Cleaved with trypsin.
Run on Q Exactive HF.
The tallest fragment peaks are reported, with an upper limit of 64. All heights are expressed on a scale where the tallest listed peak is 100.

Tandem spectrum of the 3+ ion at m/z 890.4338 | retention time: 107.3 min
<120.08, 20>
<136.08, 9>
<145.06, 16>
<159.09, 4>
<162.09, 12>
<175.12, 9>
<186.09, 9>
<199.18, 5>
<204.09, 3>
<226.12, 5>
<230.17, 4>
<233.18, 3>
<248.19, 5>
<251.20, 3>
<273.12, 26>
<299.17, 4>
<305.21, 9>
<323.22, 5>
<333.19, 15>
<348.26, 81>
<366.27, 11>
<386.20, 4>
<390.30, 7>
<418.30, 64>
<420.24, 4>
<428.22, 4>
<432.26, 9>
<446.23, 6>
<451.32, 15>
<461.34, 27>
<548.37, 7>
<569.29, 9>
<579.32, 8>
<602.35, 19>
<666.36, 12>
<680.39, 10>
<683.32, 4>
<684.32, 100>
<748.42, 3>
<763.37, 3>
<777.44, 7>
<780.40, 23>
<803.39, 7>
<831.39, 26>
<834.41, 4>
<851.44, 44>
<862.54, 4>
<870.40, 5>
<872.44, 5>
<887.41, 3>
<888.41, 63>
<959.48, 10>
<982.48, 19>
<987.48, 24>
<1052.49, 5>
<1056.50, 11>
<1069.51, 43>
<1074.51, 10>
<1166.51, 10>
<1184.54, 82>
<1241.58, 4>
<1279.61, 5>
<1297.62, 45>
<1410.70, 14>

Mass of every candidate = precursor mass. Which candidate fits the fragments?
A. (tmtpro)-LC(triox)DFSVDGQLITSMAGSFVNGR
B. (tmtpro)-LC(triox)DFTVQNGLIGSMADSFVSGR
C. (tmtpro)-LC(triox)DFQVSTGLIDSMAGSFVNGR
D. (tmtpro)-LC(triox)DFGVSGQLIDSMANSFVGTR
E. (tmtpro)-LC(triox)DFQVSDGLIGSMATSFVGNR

It is D, (tmtpro)-LC(triox)DFGVSGQLIDSMANSFVGTR. Count of matched b and y ions: 5 for A, 6 for B, 5 for C, 19 for D and 9 for E.

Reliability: fairly confident
Identified fragments: y1 = 175.12 | y3 = 333.19 | y4 = 432.26 | y5 = 579.32 | y6 = 666.36 | y7 = 780.40 | y8 = 851.44 | y9 = 982.48 | y10 = 1069.51 | y11 = 1184.54 | y12 = 1297.62 | y13 = 1410.70 | b1 = 418.30 | b2 = 569.29 | b3 = 684.32 | b4 = 831.39 | b5 = 888.41 | b6 = 987.48 | b7 = 1074.51 | y7-NH3 = 763.37 | y8-NH3 = 834.41 | y10-NH3 = 1052.49 | y12-H2O = 1279.61 | b5-H2O = 870.40 | b7-H2O = 1056.50 | b9-H2O = 1241.58 | a1 = 390.30 | a4 = 803.39 | a6 = 959.48 | internal SG = 145.06 | internal GQ = 186.09 | internal SGQ = 273.12 | internal GQL = 299.17 | internal SGQL = 386.20 | imm. F = 120.08 | whole tag = 305.21